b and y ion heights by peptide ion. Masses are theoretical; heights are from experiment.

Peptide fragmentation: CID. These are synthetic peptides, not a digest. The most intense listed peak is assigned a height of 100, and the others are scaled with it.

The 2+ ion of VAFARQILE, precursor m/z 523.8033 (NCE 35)
* 148.060 2% y1
* 171.113 5% b2
* 261.145 37% y2
* 273.163 3% b5^2
* 318.181 4% b3
* 365.216 3% y6^2
* 374.229 3% y3
* 389.218 3% b4
* 393.735 18% b7^2
* 438.751 51% y7^2
* 450.277 100% b8^2
* 474.269 4% y8^2
* 502.287 9% y4
* 545.319 4% b5
* 658.388 9% y5
* 673.378 7% b6
* 729.425 14% y6
* 786.462 88% b7
* 876.494 28% y7
* 899.546 67% b8
* 947.531 3% y8

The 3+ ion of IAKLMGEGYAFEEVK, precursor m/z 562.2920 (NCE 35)
* 185.128 3% b2
* 246.181 4% y2
* 313.223 5% b3
* 326.171 10% y5^2
* 361.690 13% y6^2
* 372.210 6% b7^2
* 375.224 6% y3
* 400.720 10% b8^2
* 426.307 4% b4
* 443.221 12% y7^2
* 471.732 15% y8^2
* 482.252 42% b9^2
* 504.266 30% y4
* 517.771 30% b10^2
* 536.253 5% y9^2
* 557.348 3% b5
* 591.305 6% b11^2
* 614.369 4% b6
* 630.284 8% y11^2
* 651.335 68% y5
* 655.826 10% b12^2
* 686.826 6% y12^2
* 720.347 9% b13^2
* 722.372 100% y6
* 743.412 22% b7
* 750.874 45% y13^2
* 769.882 12% b14^2
* 786.392 32% y14^2
* 800.433 12% b8
* 885.435 7% y7
* 942.457 10% y8
* 963.497 8% b9
* 1034.534 5% b10

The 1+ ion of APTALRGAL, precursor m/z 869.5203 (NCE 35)
* 270.145 5% b3
* 341.182 10% b4
* 416.262 8% y4
* 454.266 16% b5
* 529.346 6% y5
* 600.383 12% y6
* 610.367 100% b6
* 667.389 10% b7
* 701.430 26% y7
* 738.426 23% b8
* 798.483 3% y8

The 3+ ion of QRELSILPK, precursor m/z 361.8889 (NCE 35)
* 147.113 41% y1
* 179.128 8% y3^2
* 207.608 5% b3^2
* 235.670 28% y4^2
* 244.166 72% y2
* 264.150 23% b4^2
* 279.186 26% y5^2
* 285.167 21% b2
* 307.666 82% b5^2
* 335.729 8% y6^2
* 357.250 5% y3
* 414.210 21% b3
* 420.751 13% b7^2
* 469.277 100% b8^2
* 470.334 95% y4
* 478.300 13% y8^2
* 527.294 28% b4
* 557.366 49% y5
* 614.326 26% b5
* 727.410 10% b6

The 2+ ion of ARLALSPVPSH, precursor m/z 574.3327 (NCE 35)
* 243.109 4% y2
* 340.162 52% y3
* 341.230 7% b3
* 355.221 1% b7^2
* 439.230 1% y4
* 453.282 2% b9^2
* 496.798 1% b10^2
* 525.351 7% b5
* 536.283 5% y5
* 538.814 1% y10^2
* 612.383 8% b6
* 623.315 5% y6
* 808.504 100% b8
* 905.557 1% b9
* 920.520 2% y9
* 992.589 15% b10

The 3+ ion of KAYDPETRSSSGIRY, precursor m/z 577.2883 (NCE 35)
* 478.230 17% b4
* 513.770 29% y9^2
* 568.273 1% b10^2
* 626.818 100% y11^2
* 684.331 6% y12^2
* 704.325 6% b6
* 765.863 13% y13^2
* 774.892 2% b14^2
* 801.381 29% y14^2

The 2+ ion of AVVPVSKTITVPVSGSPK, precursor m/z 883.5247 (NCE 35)
* 331.198 2% y3
* 388.219 1% y4
* 436.248 1% y9^2
* 466.302 2% b5
* 475.251 3% y5
* 543.314 2% y11^2
* 553.334 1% b6
* 574.320 3% y6
* 607.361 2% y12^2
* 646.403 1% b13^2
* 650.877 4% y13^2
* 671.372 30% y7
* 681.429 2% b7
* 689.919 1% b14^2
* 700.411 1% y14^2
* 718.430 2% b15^2
* 748.938 100% y15^2
* 761.946 2% b16^2
* 770.441 7% y8
* 782.477 7% b8
* 798.472 19% y16^2
* 810.472 1% b17^2
* 848.006 3% y17^2
* 871.488 18% y9
* 895.561 2% b9
* 984.572 13% y10
* 996.609 2% b10
* 1085.620 32% y11
* 1095.677 9% b11
* 1192.730 2% b12
* 1213.715 8% y12
* 1291.798 2% b13
* 1300.747 8% y13
* 1399.816 3% y14
* 1435.852 1% b15
* 1496.868 12% y15
* 1522.884 3% b16
* 1619.937 2% b17

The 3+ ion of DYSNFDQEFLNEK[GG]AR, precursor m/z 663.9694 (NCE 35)
* 246.156 2% y2
* 279.098 14% b2
* 366.130 8% b3
* 422.735 4% y6^2
* 480.173 2% b4
* 488.294 4% y3
* 496.270 5% y7^2
* 560.791 4% y8^2
* 617.337 4% y4
* 624.820 7% y9^2
* 627.241 6% b5
* 682.334 21% y10^2
* 731.379 7% y5
* 742.268 2% b6
* 755.868 27% y11^2
* 812.889 20% y12^2
* 844.464 3% y6
* 856.405 100% y13^2
* 870.326 2% b7
* 991.532 2% y7
* 999.369 1% b8

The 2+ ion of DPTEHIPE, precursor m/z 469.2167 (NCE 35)
* 213.087 15% b2
* 245.113 100% y2
* 314.135 5% b3
* 347.164 1% b6^2
* 358.197 8% y3
* 363.177 14% y6^2
* 395.690 22% b7^2
* 411.703 19% y7^2
* 443.177 5% b4
* 495.256 5% y4
* 580.236 8% b5
* 624.299 7% y5
* 693.320 95% b6
* 725.346 18% y6
* 790.373 1% b7